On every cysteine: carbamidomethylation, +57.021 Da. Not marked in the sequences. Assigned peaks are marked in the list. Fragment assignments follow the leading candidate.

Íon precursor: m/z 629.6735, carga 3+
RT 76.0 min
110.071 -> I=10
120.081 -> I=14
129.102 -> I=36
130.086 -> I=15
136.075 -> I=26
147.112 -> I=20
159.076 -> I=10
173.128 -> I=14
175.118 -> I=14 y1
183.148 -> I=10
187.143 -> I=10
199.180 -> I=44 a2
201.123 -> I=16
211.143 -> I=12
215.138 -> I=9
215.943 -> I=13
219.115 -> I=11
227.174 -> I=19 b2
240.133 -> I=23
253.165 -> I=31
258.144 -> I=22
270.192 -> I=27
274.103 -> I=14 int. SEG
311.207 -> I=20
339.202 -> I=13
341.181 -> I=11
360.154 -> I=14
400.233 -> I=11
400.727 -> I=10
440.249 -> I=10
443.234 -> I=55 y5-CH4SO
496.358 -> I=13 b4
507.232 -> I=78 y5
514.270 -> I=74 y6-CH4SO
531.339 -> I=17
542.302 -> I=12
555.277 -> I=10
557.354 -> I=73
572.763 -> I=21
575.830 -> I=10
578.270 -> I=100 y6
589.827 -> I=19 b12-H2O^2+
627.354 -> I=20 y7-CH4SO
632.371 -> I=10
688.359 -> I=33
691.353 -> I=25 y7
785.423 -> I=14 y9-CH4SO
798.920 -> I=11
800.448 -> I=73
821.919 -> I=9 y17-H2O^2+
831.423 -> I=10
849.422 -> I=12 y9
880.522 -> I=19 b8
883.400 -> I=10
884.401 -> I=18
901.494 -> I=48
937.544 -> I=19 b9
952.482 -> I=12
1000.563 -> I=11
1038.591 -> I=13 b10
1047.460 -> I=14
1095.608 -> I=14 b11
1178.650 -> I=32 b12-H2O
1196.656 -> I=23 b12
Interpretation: IILRPASEGTGTIAGGAM[Oxidation]R 99%
Modifications: oxidation on M18
Chemical formula: C79H139N25O26S
Calculated mass: 1886.0044 Da
Observed mass: 1885.999 Da
Order taken from the database: L3-R4, P5-E8, G15-M18

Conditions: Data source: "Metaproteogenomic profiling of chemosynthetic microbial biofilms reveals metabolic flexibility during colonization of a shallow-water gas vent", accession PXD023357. Sample details: organism: microbial mat metagenome (Epsilon- and Gammaproteobacteria); material: filamentous microbial biofilm; setting: shallow-water marine gas vent, about 3 m depth; extract: total protein, Laemmli buffer and urea, in-gel trypsin digest; method: label-free nanoLC-MS/MS, C18, Q Exactive HF, data-dependent acquisition. Protease used: trypsin.